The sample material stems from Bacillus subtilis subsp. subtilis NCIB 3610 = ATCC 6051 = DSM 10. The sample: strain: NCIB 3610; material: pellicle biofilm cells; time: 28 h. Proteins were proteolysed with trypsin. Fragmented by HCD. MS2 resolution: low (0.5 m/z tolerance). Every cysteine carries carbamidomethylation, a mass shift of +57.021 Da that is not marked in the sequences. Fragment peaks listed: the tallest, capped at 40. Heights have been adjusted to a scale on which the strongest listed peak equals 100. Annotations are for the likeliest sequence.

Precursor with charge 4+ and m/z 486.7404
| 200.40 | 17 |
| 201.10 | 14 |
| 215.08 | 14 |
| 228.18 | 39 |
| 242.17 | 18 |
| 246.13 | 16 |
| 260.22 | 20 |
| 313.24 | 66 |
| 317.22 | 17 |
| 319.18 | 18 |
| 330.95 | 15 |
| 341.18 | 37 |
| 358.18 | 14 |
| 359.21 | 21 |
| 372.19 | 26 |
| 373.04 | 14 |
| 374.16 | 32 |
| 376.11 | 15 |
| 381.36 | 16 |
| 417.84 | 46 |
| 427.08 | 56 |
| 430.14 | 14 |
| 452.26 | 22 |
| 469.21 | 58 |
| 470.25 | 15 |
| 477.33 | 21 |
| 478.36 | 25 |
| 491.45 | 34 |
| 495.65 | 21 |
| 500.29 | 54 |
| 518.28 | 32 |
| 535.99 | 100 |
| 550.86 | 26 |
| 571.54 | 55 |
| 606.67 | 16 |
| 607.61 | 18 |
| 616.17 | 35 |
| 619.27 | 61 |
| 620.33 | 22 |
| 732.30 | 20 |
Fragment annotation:
201.10  y_2-NH3
319.18  y_3
376.11  b_3
381.36  b_11+++
430.14  y_4-NH3
500.29  b_9++
518.28  y_5
535.99  b_10++
571.54  b_11++
606.67  b_12++
619.27  y_6
620.33  y_6 isotope
732.30  y_7
Assignment: HTHGTGCTFAAALTAQTAK
ID confidence: high, 99%
PTMs: only the fixed ones; Elemental formula: C82H130N26O27S; Calculated mass: 1942.9319 Da; Error: +0.3 ppm; Intensity explained: 37%; Protein's organism: Bacillus subtilis; Neutral mass: 1942.932 Da